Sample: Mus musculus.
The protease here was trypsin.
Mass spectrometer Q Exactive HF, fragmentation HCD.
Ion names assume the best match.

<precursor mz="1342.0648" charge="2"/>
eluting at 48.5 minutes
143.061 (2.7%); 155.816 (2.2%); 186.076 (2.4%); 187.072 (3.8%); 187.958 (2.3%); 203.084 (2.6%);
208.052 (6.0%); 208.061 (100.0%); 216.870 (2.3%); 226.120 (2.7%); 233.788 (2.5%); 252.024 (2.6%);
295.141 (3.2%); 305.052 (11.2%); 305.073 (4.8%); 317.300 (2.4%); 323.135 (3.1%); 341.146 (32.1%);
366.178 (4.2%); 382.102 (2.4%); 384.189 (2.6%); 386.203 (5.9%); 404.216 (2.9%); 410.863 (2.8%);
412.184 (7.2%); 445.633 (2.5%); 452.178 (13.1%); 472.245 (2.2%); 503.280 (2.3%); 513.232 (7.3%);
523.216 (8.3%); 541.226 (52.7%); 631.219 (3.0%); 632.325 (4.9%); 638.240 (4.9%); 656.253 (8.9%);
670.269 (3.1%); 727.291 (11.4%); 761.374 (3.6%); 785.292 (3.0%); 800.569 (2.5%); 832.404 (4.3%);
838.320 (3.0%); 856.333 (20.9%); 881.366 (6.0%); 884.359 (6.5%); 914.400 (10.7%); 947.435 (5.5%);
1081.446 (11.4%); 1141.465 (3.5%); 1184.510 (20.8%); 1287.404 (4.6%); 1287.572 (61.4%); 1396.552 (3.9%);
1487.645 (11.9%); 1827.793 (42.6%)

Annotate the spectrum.
y3 404.216 | y4 503.280 | y5 632.325 | y6 761.374 | y7 832.404 | y8 947.435 | y12 1287.572 | y14 1487.645 | y18 1827.793 | y18(2+) 914.400 | y24(2+) 1184.510 | b2 187.072 | b6 541.226 | b7 656.253 | b8 727.291 | b9 856.333 | b12 1081.446 | b15 1396.552 | y3-H2O 386.203 | b5-H2O 452.178 | b6-H2O 523.216 | b7-H2O 638.240 | b9-H2O 838.320 | a6 513.232 | internal PGA 226.120 | internal PGAD 341.146 | internal PGADA 412.184

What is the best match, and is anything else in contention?
* DAEPGADAEPGADAEPGADDAEEVEQK (secure)

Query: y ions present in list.
y3, y4, y5, y6, y7, y8, y12, y14, y18 and y24.

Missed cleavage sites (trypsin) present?
No.

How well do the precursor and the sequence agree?
The error is +3.6 ppm relative to the theoretical m/z of 1342.0599.